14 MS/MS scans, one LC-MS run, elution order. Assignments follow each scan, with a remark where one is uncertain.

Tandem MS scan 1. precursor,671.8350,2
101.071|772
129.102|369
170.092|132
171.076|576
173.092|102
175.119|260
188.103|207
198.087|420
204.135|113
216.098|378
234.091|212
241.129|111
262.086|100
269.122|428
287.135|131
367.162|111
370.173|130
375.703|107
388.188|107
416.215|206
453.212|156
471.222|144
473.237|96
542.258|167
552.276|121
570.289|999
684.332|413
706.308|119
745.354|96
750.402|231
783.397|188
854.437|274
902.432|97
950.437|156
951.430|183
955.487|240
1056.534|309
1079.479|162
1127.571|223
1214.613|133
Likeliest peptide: [+57.0215]-ASATTAVNPGPDGK
How sure: 85%
PTMs: carbamidomethylation on the N-terminus
Fragment assignments:
101.071|772 = a1
129.102|369 = y1-H2O
170.092|132 = unknown
171.076|576 = unknown
173.092|102 = internal AT
175.119|260 = unknown
188.103|207 = a2
198.087|420 = b2-H2O
204.135|113 = y2
216.098|378 = b2
234.091|212 = unknown
241.129|111 = unknown
262.086|100 = unknown
269.122|428 = b3-H2O
287.135|131 = b3
367.162|111 = internal PGPD
370.173|130 = b4-H2O
375.703|107 = unknown
388.188|107 = b4
416.215|206 = y4
453.212|156 = unknown
471.222|144 = b5-H2O
473.237|96 = y5
542.258|167 = b6-H2O
552.276|121 = y6-H2O
570.289|999 = y6
684.332|413 = y7
706.308|119 = unknown
745.354|96 = unknown
750.402|231 = unknown
783.397|188 = y8
854.437|274 = y9
902.432|97 = unknown
950.437|156 = unknown
951.430|183 = unknown
955.487|240 = y10
1056.534|309 = y11
1079.479|162 = unknown
1127.571|223 = y12
1214.613|133 = y13

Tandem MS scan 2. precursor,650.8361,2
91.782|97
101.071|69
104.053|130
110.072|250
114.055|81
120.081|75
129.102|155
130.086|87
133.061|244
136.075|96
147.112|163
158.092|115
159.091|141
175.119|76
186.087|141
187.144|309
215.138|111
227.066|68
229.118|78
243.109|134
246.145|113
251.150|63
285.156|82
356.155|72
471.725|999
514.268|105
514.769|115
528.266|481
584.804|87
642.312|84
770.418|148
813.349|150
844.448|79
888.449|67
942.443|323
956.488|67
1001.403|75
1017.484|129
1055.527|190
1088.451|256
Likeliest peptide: HLREYQDLLN
How sure: 65%
Fragment assignments:
91.782|97 = unknown
101.071|69 = imm Q
104.053|130 = unknown
110.072|250 = imm H
114.055|81 = unknown
120.081|75 = unknown
129.102|155 = unknown
130.086|87 = unknown
133.061|244 = y1
136.075|96 = imm Y
147.112|163 = unknown
158.092|115 = unknown
159.091|141 = unknown
175.119|76 = unknown
186.087|141 = unknown
187.144|309 = unknown
215.138|111 = unknown
227.066|68 = unknown
229.118|78 = y2-NH3
243.109|134 = unknown
246.145|113 = y2
251.150|63 = b2
285.156|82 = unknown
356.155|72 = unknown
471.725|999 = b7++
514.268|105 = unknown
514.769|115 = unknown
528.266|481 = b8++
584.804|87 = b9++
642.312|84 = unknown
770.418|148 = unknown
813.349|150 = unknown
844.448|79 = unknown
888.449|67 = unknown
942.443|323 = b7
956.488|67 = unknown
1001.403|75 = unknown
1017.484|129 = unknown
1055.527|190 = b8
1088.451|256 = unknown

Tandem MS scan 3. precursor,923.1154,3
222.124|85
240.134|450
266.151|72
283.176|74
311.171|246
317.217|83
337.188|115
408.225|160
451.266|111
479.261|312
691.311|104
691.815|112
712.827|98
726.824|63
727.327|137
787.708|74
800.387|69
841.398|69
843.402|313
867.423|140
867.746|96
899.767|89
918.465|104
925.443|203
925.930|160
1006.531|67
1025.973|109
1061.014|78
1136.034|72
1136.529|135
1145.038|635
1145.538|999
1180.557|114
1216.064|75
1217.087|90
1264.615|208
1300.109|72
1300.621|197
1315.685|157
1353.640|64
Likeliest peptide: APAPAAPAAAEPQAEAPAAAASSEQSVAVK plus a potassium ion in place of a proton (+37.956 Da), site not determined
How sure: 40%
Fragment assignments:
222.124|85 = b3-H2O
240.134|450 = b3
266.151|72 = internal PAP
283.176|74 = unknown
311.171|246 = internal APAA
317.217|83 = y3
337.188|115 = b4
408.225|160 = b5
451.266|111 = a6
479.261|312 = b6
691.311|104 = unknown
691.815|112 = unknown
712.827|98 = unknown
726.824|63 = unknown
727.327|137 = unknown
787.708|74 = unknown
800.387|69 = unknown
841.398|69 = unknown
843.402|313 = y27+++
867.423|140 = unknown
867.746|96 = unknown
899.767|89 = unknown
918.465|104 = b11
925.443|203 = y19++
925.930|160 = unknown
1006.531|67 = unknown
1025.973|109 = unknown
1061.014|78 = y22++
1136.034|72 = y24-H2O++
1136.529|135 = y24-NH3++
1145.038|635 = y24++
1145.538|999 = y24++ isotope
1180.557|114 = y25++
1216.064|75 = y26++
1217.087|90 = unknown
1264.615|208 = y27++
1300.109|72 = y28++
1300.621|197 = y28++ isotope
1315.685|157 = y14
1353.640|64 = unknown

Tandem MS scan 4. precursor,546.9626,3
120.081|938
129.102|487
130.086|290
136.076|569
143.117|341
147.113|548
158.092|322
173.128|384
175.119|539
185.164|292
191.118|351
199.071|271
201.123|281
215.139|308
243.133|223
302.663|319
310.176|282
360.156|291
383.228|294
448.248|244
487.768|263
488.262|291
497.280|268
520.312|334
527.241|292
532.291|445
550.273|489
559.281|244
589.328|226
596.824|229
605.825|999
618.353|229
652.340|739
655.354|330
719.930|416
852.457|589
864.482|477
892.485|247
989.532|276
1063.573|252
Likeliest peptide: ESLVFAQTDKPIYK
How sure: 99%
PTMs: none
Taxon: Mus musculus
Fragment assignments:
120.081|938 = imm F
129.102|487 = y1-H2O
130.086|290 = y1-NH3
136.076|569 = imm Y
143.117|341 = unknown
147.113|548 = y1
158.092|322 = unknown
173.128|384 = internal SL-CO
175.119|539 = unknown
185.164|292 = unknown
191.118|351 = unknown
199.071|271 = b2-H2O
201.123|281 = internal SL
215.139|308 = unknown
243.133|223 = unknown
302.663|319 = unknown
310.176|282 = y2
360.156|291 = unknown
383.228|294 = unknown
448.248|244 = unknown
487.768|263 = y8-H2O++
488.262|291 = y8-NH3++
497.280|268 = unknown
520.312|334 = y4
527.241|292 = unknown
532.291|445 = y9++
550.273|489 = unknown
559.281|244 = unknown
589.328|226 = unknown
596.824|229 = y10-H2O++
605.825|999 = y10++
618.353|229 = unknown
652.340|739 = unknown
655.354|330 = y11++
719.930|416 = unknown
852.457|589 = unknown
864.482|477 = y7
892.485|247 = unknown
989.532|276 = unknown
1063.573|252 = y9

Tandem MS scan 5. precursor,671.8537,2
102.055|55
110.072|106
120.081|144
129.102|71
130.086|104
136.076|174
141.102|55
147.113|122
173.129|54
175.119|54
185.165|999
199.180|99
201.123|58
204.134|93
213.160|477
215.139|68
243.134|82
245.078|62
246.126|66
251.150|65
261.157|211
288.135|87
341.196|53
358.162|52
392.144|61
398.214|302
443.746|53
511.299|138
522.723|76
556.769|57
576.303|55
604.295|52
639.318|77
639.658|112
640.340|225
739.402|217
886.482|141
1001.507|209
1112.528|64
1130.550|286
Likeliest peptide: VLEDFVEIH[+57.0215]GK
How sure: 70%
Fragment assignments:
102.055|55 = imm E
110.072|106 = imm H
120.081|144 = imm F
129.102|71 = y1-H2O
130.086|104 = y1-NH3
136.076|174 = unknown
141.102|55 = unknown
147.113|122 = y1
173.129|54 = unknown
175.119|54 = unknown
185.165|999 = a2
199.180|99 = unknown
201.123|58 = unknown
204.134|93 = y2
213.160|477 = b2
215.139|68 = internal LE-CO
243.134|82 = internal LE
245.078|62 = internal ED
246.126|66 = unknown
251.150|65 = unknown
261.157|211 = unknown
288.135|87 = unknown
341.196|53 = unknown
358.162|52 = internal LED
392.144|61 = internal EDF
398.214|302 = y3
443.746|53 = y7++
511.299|138 = y4
522.723|76 = unknown
556.769|57 = y9-H2O++
576.303|55 = a5
604.295|52 = b5
639.318|77 = unknown
639.658|112 = unknown
640.340|225 = y5
739.402|217 = y6
886.482|141 = y7
1001.507|209 = y8
1112.528|64 = y9-H2O
1130.550|286 = y9

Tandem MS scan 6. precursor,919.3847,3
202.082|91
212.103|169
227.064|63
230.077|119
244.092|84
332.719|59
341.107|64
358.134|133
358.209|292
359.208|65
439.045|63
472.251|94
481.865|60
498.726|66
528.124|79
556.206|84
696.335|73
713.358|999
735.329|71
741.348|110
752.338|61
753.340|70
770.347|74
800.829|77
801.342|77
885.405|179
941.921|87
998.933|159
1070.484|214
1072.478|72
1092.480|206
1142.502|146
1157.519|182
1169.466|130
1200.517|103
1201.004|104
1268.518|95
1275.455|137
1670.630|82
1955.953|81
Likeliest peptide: NDQDTWDYTNPNLSGQGDPGSNPNK, carrying a sodium ion in place of a proton (+21.982 Da) at an undetermined site
How sure: 40%
Fragment assignments:
202.082|91 = a2
212.103|169 = internal NP
227.064|63 = unknown
230.077|119 = b2
244.092|84 = internal DQ
332.719|59 = unknown
341.107|64 = b3-NH3
358.134|133 = b3
358.209|292 = y3
359.208|65 = unknown
439.045|63 = unknown
472.251|94 = y4
481.865|60 = unknown
498.726|66 = y10-NH3++
528.124|79 = unknown
556.206|84 = unknown
696.335|73 = y7-NH3
713.358|999 = y7
735.329|71 = unknown
741.348|110 = y15++
752.338|61 = unknown
753.340|70 = unknown
770.347|74 = unknown
800.829|77 = unknown
801.342|77 = unknown
885.405|179 = y9
941.921|87 = unknown
998.933|159 = y19++
1070.484|214 = y11
1072.478|72 = unknown
1092.480|206 = unknown
1142.502|146 = y21++
1157.519|182 = y12
1169.466|130 = unknown
1200.517|103 = unknown
1201.004|104 = unknown
1268.518|95 = unknown
1275.455|137 = b10
1670.630|82 = unknown
1955.953|81 = unknown

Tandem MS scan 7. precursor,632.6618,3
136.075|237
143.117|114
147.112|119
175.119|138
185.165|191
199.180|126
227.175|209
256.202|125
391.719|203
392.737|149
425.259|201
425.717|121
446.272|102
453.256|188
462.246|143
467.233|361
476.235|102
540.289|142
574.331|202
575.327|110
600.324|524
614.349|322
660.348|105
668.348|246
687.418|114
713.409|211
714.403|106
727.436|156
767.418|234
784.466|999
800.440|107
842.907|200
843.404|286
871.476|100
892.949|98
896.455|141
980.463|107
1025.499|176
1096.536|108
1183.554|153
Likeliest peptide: [+57.0215]-RAPAFLSAEEVQDHLR
How sure: 70%
Fragment assignments:
136.075|237 = unknown
143.117|114 = unknown
147.112|119 = unknown
175.119|138 = y1
185.165|191 = unknown
199.180|126 = unknown
227.175|209 = unknown
256.202|125 = unknown
391.719|203 = b7-H2O++
392.737|149 = unknown
425.259|201 = y3
425.717|121 = unknown
446.272|102 = unknown
453.256|188 = b4
462.246|143 = unknown
467.233|361 = unknown
476.235|102 = unknown
540.289|142 = y4
574.331|202 = unknown
575.327|110 = unknown
600.324|524 = b5
614.349|322 = unknown
660.348|105 = unknown
668.348|246 = y5
687.418|114 = unknown
713.409|211 = b6
714.403|106 = unknown
727.436|156 = unknown
767.418|234 = y6
784.466|999 = unknown
800.440|107 = b7
842.907|200 = unknown
843.404|286 = unknown
871.476|100 = b8
892.949|98 = unknown
896.455|141 = y7
980.463|107 = unknown
1025.499|176 = y8
1096.536|108 = y9
1183.554|153 = y10

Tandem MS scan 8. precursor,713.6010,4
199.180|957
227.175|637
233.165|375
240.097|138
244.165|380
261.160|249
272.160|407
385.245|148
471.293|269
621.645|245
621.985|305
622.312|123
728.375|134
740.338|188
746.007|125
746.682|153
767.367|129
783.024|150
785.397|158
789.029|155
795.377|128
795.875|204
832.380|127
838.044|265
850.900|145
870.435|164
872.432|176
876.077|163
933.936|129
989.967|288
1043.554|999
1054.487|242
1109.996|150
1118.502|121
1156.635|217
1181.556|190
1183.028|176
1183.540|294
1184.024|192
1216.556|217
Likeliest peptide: IIIFEQENFQGHSH[+57.0215]ELSGPC[+57.0215]PNLK
How sure: 35%
Next best: IIIFEQENFQGH[+57.0215]SHELSGPC[+57.0215]PNLK (35%); IIIFEQENFQGHSHE[+57.0215]LSGPC[+57.0215]PNLK (5%)
The doubt is over which residue is modified.
Fragment assignments, assuming the first:
199.180|957 = a2
227.175|637 = b2
233.165|375 = internal IF-CO
240.097|138 = unknown
244.165|380 = unknown
261.160|249 = internal IF
272.160|407 = unknown
385.245|148 = unknown
471.293|269 = y4
621.645|245 = unknown
621.985|305 = unknown
622.312|123 = unknown
728.375|134 = y6
740.338|188 = unknown
746.007|125 = y19+++
746.682|153 = unknown
767.367|129 = unknown
783.024|150 = unknown
785.397|158 = y7
789.029|155 = y20+++
795.377|128 = y14++
795.875|204 = y14++ isotope
832.380|127 = unknown
838.044|265 = y21+++
850.900|145 = y15-NH3++
870.435|164 = unknown
872.432|176 = y8
876.077|163 = unknown
933.936|129 = b15++
989.967|288 = y17++
1043.554|999 = unknown
1054.487|242 = y18++
1109.996|150 = y19-NH3++
1118.502|121 = y19++
1156.635|217 = unknown
1181.556|190 = unknown
1183.028|176 = y20++
1183.540|294 = y20++ isotope
1184.024|192 = unknown
1216.556|217 = unknown

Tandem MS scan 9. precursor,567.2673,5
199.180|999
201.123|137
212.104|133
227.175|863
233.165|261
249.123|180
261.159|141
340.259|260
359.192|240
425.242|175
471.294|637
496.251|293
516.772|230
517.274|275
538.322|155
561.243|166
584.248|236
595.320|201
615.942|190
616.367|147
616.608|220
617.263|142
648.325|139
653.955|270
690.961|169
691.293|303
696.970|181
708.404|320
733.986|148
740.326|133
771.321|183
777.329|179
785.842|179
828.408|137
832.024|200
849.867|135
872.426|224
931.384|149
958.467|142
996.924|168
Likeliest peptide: IIIFEQENFQGHSHELSGPC[+57.0215]PNLK with a calcium ion in place of two protons (+37.947 Da) (unlocalised)
How sure: 40%
Fragment assignments:
199.180|999 = a2
201.123|137 = internal LS
212.104|133 = internal PN
227.175|863 = b2
233.165|261 = internal IF-CO
249.123|180 = unknown
261.159|141 = internal IF
340.259|260 = b3
359.192|240 = unknown
425.242|175 = unknown
471.294|637 = y4
496.251|293 = unknown
516.772|230 = unknown
517.274|275 = unknown
538.322|155 = unknown
561.243|166 = unknown
584.248|236 = unknown
595.320|201 = unknown
615.942|190 = y16+++
616.367|147 = b5
616.608|220 = b15+++
617.263|142 = unknown
648.325|139 = unknown
653.955|270 = y17+++
690.961|169 = unknown
691.293|303 = unknown
696.970|181 = y18+++
708.404|320 = unknown
733.986|148 = unknown
740.326|133 = unknown
771.321|183 = unknown
777.329|179 = y14-NH3++
785.842|179 = y14++
828.408|137 = unknown
832.024|200 = unknown
849.867|135 = y15++
872.426|224 = y8
931.384|149 = unknown
958.467|142 = unknown
996.924|168 = unknown

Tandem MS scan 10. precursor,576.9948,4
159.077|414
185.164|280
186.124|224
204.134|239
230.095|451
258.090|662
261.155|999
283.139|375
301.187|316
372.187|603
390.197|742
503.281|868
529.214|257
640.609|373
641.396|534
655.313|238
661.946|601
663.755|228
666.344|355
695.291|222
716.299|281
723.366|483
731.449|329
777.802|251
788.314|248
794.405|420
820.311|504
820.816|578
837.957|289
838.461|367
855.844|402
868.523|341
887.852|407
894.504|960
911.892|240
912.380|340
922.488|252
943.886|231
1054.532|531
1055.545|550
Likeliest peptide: none found

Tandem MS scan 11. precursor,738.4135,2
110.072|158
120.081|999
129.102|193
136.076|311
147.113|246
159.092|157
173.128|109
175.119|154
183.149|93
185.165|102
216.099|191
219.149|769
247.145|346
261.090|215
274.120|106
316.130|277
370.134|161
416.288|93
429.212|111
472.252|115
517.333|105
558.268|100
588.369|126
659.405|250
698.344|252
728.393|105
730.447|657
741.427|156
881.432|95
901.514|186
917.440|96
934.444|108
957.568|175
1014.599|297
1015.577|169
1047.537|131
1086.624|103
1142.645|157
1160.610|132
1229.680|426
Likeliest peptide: VFSGAGNIAAATGLVK
How sure: 99%
PTMs: none
Taxon: Mus musculus
Specificity: one end was not made by the enzyme
Fragment assignments:
110.072|158 = unknown
120.081|999 = imm F
129.102|193 = y1-H2O
136.076|311 = unknown
147.113|246 = y1
159.092|157 = unknown
173.128|109 = unknown
175.119|154 = unknown
183.149|93 = unknown
185.165|102 = unknown
216.099|191 = internal SGA
219.149|769 = a2
247.145|346 = b2
261.090|215 = unknown
274.120|106 = unknown
316.130|277 = unknown
370.134|161 = unknown
416.288|93 = y4
429.212|111 = unknown
472.252|115 = unknown
517.333|105 = y5
558.268|100 = unknown
588.369|126 = y6
659.405|250 = y7
698.344|252 = unknown
728.393|105 = unknown
730.447|657 = y8
741.427|156 = unknown
881.432|95 = unknown
901.514|186 = unknown
917.440|96 = unknown
934.444|108 = unknown
957.568|175 = y10
1014.599|297 = y11
1015.577|169 = unknown
1047.537|131 = unknown
1086.624|103 = unknown
1142.645|157 = y13
1160.610|132 = unknown
1229.680|426 = y14

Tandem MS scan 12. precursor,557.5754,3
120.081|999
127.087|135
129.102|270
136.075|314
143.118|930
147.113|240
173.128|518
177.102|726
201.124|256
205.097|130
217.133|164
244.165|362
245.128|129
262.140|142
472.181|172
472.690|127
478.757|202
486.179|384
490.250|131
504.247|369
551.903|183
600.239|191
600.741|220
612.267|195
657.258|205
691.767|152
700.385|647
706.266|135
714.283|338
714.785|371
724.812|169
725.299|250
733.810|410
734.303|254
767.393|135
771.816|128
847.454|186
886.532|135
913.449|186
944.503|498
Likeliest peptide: GFNEGLWEIDNNPK, carrying a calcium ion in place of two protons (+37.947 Da) at an undetermined site
How sure: 30%
Fragment assignments:
120.081|999 = imm F
127.087|135 = unknown
129.102|270 = y1-H2O
136.075|314 = unknown
143.118|930 = unknown
147.113|240 = y1
173.128|518 = unknown
177.102|726 = a2
201.124|256 = unknown
205.097|130 = b2
217.133|164 = unknown
244.165|362 = y2
245.128|129 = unknown
262.140|142 = unknown
472.181|172 = unknown
472.690|127 = unknown
478.757|202 = unknown
486.179|384 = unknown
490.250|131 = unknown
504.247|369 = unknown
551.903|183 = precursor-NH3+++
600.239|191 = unknown
600.741|220 = unknown
612.267|195 = y10++
657.258|205 = unknown
691.767|152 = unknown
700.385|647 = unknown
706.266|135 = unknown
714.283|338 = unknown
714.785|371 = unknown
724.812|169 = y12-H2O++
725.299|250 = y12-NH3++
733.810|410 = y12++
734.303|254 = unknown
767.393|135 = unknown
771.816|128 = unknown
847.454|186 = unknown
886.532|135 = unknown
913.449|186 = unknown
944.503|498 = unknown

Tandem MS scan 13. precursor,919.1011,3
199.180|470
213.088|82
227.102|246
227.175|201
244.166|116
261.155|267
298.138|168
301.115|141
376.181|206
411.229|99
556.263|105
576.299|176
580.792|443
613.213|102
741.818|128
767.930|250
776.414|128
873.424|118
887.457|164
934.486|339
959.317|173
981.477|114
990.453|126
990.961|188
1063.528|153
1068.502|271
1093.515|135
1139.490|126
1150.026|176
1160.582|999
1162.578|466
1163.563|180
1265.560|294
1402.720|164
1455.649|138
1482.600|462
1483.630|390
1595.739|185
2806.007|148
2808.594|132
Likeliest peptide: LIDDYGVEEEPAELPEGTSLTVDNK and a sodium ion in place of a proton (+21.982 Da), position not fixed by the fragments
How sure: 90%
Taxon: Mus musculus
Fragment assignments:
199.180|470 = a2
213.088|82 = unknown
227.102|246 = internal EP
227.175|201 = b2
244.166|116 = unknown
261.155|267 = y2
298.138|168 = internal EPA
301.115|141 = unknown
376.181|206 = y3
411.229|99 = unknown
556.263|105 = unknown
576.299|176 = y5
580.792|443 = y11++
613.213|102 = unknown
741.818|128 = unknown
767.930|250 = unknown
776.414|128 = y7
873.424|118 = unknown
887.457|164 = unknown
934.486|339 = y9
959.317|173 = unknown
981.477|114 = unknown
990.453|126 = y18++
990.961|188 = y18++ isotope
1063.528|153 = y10
1068.502|271 = y20++
1093.515|135 = unknown
1139.490|126 = unknown
1150.026|176 = y21++
1160.582|999 = y11
1162.578|466 = unknown
1163.563|180 = unknown
1265.560|294 = unknown
1402.720|164 = y13
1455.649|138 = unknown
1482.600|462 = b13
1483.630|390 = unknown
1595.739|185 = unknown
2806.007|148 = unknown
2808.594|132 = unknown

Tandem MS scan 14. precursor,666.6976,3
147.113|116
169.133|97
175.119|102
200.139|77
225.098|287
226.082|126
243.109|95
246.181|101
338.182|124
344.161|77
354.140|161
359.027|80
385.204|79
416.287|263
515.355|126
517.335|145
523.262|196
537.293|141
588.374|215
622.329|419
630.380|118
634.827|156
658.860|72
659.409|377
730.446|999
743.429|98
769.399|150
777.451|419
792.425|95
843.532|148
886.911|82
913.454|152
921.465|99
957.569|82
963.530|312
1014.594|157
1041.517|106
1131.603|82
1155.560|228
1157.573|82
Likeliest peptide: SHLGGAVFSGAGNIAAATGLVK
How sure: 99%
PTMs: none
Taxon: Mus musculus
Specificity: one end was not made by the enzyme
Fragment assignments:
147.113|116 = y1
169.133|97 = unknown
175.119|102 = unknown
200.139|77 = unknown
225.098|287 = b2
226.082|126 = unknown
243.109|95 = internal AGN
246.181|101 = y2
338.182|124 = b3
344.161|77 = unknown
354.140|161 = unknown
359.027|80 = unknown
385.204|79 = b8++
416.287|263 = y4
515.355|126 = unknown
517.335|145 = y5
523.262|196 = b6
537.293|141 = unknown
588.374|215 = y6
622.329|419 = b7
630.380|118 = unknown
634.827|156 = b14++
658.860|72 = unknown
659.409|377 = y7
730.446|999 = y8
743.429|98 = unknown
769.399|150 = b8
777.451|419 = unknown
792.425|95 = unknown
843.532|148 = y9
886.911|82 = unknown
913.454|152 = b10
921.465|99 = unknown
957.569|82 = y10
963.530|312 = unknown
1014.594|157 = y11
1041.517|106 = b12
1131.603|82 = unknown
1155.560|228 = b13
1157.573|82 = unknown

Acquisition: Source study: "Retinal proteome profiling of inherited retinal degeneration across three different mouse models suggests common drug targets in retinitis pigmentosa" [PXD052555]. Sample organism: Mus musculus. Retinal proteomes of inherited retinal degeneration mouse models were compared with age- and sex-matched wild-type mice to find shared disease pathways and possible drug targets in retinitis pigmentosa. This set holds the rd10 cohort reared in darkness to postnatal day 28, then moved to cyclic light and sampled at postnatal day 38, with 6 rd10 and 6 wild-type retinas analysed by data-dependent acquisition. The sample: material: retina; genotype: Pde6b rd10 homozygous; health: retinitis pigmentosa model; time: postnatal day 38; setting: dark rearing to postnatal day 28, then cyclic light rearing for 9 days; sex: male. The proteins were cleaved with trypsin. MS2 spectra: HCD, acquired on Q Exactive.